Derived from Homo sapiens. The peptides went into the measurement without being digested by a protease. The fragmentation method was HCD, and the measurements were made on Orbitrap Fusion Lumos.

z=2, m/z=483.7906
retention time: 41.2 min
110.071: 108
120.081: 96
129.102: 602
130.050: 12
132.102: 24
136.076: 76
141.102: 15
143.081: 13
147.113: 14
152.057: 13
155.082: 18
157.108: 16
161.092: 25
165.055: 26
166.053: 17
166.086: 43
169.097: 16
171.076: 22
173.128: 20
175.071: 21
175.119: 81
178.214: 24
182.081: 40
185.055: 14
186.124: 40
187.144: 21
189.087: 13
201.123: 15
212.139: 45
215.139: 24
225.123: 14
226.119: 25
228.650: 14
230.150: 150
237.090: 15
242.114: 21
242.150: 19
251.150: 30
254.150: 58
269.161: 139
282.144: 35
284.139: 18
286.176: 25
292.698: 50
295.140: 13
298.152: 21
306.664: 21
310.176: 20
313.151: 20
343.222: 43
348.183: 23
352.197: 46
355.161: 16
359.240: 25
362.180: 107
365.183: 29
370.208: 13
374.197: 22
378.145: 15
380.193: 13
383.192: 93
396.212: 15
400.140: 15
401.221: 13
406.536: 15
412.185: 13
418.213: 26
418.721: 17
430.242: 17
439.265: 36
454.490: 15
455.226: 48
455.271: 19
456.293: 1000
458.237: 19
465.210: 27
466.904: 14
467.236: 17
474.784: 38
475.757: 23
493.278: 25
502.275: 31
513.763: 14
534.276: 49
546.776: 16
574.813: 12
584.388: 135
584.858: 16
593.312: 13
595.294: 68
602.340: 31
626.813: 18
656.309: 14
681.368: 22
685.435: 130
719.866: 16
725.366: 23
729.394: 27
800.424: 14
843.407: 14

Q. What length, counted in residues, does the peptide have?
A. The peptide has 9 residues.

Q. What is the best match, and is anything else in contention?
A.
#1 [Gln->pyro-Glu]-QGITKPAIR - almost certain

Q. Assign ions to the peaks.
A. 157.108 = y1-H2O+; 175.119 = y1+; 228.650 = y4++; 254.150 = a3+; 282.144 = b3+; 292.698 = y5++; 343.222 = y6++; 359.240 = y3+; 365.183 = b4-H2O+; 383.192 = b4+; 439.265 = y4-NH3+; 456.293 = y4+; 474.784 = p-H2O++; 493.278 = b5-H2O+; 584.388 = y5+; 685.435 = y6+